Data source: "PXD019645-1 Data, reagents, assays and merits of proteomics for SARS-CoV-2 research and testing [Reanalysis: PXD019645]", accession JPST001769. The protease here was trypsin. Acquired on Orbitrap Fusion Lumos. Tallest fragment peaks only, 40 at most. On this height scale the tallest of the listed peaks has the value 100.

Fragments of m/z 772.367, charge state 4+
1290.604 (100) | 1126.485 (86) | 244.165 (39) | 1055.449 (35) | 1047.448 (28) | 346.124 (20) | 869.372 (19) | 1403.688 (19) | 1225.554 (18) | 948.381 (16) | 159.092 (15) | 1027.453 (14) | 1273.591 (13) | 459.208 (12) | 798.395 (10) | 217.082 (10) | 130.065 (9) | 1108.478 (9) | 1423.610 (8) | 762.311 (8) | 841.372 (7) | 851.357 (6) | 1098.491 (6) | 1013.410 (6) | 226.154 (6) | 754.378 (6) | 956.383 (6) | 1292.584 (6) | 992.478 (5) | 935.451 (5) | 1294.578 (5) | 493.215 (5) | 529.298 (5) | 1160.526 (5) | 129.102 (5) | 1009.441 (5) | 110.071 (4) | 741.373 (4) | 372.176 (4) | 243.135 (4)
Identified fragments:
- 244.165: y2 +PK
- 529.298: y5 +GEV
- 741.373: y7 +PD
- 798.395: y8 +G
- 935.451: y9 +H
- 992.478: y10 +G
- 1290.604: y13 +PNS
- 1403.688: y14 +L
- 869.372: b7
- 1055.449: b8 +W
- 1126.485: b9 +A
- 1225.554: b10 +V
- 129.102: y1-H2O
- 226.154: y2-H2O
- 851.357: b7-H2O
- 1108.478: b9-H2O
- 1294.578: b11-H2O
- 1423.610: b12-H2O
- 841.372: a7
- 1027.453: a8
- 1098.491: a9
- 217.082: int(SE)
- 243.135: int(EL)
- 346.124: int(SEE)
- 372.176: int(EEL)
- 459.208: int(SEEL)
- 493.215: int(PNSGH)
- 110.071: imm H
- 159.092: imm W
Interpretation: LGHC(+57.02)HTYWAVSEELLPNSGHGPDGEVPK
Confidence: very likely
Modified residues: carbamidomethylation on C4 | Elemental formula: C136H200N38O43S | Calculated mass: 3085.4352 Da | Intensity explained: 82% | Cleavages seen: 12 of 27 | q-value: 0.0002 | Measured neutral mass: 3085.439 Da | Order not shown by the fragments: L1-Y7, S11-L14, P16-S18, P22-D23, G24-V26, P27-K28